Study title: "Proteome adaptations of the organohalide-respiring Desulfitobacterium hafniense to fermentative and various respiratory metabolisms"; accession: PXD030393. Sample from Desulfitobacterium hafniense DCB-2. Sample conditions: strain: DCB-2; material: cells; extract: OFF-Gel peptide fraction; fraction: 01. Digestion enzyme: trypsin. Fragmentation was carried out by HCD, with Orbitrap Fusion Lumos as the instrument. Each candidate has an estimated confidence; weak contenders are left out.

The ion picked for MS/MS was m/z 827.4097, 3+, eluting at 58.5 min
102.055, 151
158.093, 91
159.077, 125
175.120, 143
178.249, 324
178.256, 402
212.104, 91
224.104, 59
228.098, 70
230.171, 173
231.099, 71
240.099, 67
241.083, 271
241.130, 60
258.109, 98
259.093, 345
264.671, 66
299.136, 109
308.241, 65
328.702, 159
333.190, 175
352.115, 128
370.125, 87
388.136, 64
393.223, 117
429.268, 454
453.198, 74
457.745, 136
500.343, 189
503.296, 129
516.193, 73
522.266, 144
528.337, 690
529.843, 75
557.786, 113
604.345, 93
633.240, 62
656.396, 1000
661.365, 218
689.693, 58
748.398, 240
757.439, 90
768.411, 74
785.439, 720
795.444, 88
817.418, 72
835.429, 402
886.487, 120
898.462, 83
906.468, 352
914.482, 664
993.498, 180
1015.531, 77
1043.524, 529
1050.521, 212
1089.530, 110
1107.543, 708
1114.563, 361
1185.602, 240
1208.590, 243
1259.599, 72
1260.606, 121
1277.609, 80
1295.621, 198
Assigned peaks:
imm. E: 102.055
y1-NH3: 158.093
internal AS: 159.077
y1: 175.120
tag ion: 230.171
internal EE-CO: 231.099
internal QE-H2O: 240.099
internal EE-H2O: 241.083
internal QE: 258.109
internal EE: 259.093
y3: 333.190
internal EEE-H2O: 370.125
internal EEE: 388.136
b2: 429.268
a3: 500.343
y5: 503.296
internal QEEE: 516.193
b3: 528.337
y6: 604.345
b4: 656.396
y7: 661.365
y8: 748.398
a5: 757.439
b5-NH3: 768.411
b5: 785.439
y9-H2O: 817.418
y9: 835.429
a6: 886.487
y10: 906.468
b6: 914.482
y11: 993.498
a7: 1015.531
b7: 1043.524
y12: 1050.521
y13-H2O: 1089.530
y13: 1107.543
b8: 1114.563
b9: 1185.602
y14: 1208.590
y15-H2O: 1277.609
y15: 1295.621
Interpretation: [+229.1629]-AQVQEEEAASTGGSASSGTAVGTR
Match confidence: 99%
PTMs: a TMT 6/10/11-plex tag on the N-terminus; Elemental formula: C96[13C]4H167N30[15N]O42; Share of listed intensity explained: 79%; Protein: ABC transporter related (Dhaf_2470, B8FU84); Observed mass: 2479.207 Da; Residues whose order the peaks leave open: A1-Q2, A20-V21, G22-T23